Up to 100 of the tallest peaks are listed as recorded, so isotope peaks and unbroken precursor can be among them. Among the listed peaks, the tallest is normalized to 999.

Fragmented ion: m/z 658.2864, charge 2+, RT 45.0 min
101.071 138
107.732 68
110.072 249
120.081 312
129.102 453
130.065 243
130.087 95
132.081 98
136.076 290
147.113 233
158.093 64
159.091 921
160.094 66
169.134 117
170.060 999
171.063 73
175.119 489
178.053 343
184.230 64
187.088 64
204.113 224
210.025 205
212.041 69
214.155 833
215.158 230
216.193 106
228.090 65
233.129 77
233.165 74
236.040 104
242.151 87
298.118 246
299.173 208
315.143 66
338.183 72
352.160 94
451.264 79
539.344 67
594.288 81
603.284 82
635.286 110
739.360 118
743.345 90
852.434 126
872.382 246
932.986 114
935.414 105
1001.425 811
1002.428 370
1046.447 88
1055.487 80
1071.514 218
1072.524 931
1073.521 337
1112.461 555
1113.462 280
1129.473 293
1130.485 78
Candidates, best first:
- WQEEM[+31.9898]ELYR	highly likely
Modifications: dioxidation on M5
Formula: C57H82N14O20S
Calculated mass: 1314.5551 Da
Mass error: +2.4 ppm
Matched intensity: 38%
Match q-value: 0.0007
Species: Homo sapiens
Residues the ladder does not order: M5-E6
Annotation: 101.071 Q immonium, 136.076 Y immonium, 158.093 y1-17, 159.091 W immonium, 160.094 W immonium isotope, 175.119 y1, 298.118 b2-17, 315.143 b2, 338.183 y2, 451.264 y3, 743.345 y5, 872.382 y6, 1001.425 y7, 1002.428 y7 isotope, 1112.461 y8-17, 1113.462 y8-17 isotope, 1129.473 y8, 1130.485 y8 isotope

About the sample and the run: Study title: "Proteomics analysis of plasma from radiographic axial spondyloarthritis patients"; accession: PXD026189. The sample is from Homo sapiens. Sample details: material: depleted plasma; treatment: adalimumab; clinical group: axial spondyloarthritis, responder. Cleaved with trypsin. Source instrument: Q Exactive HF.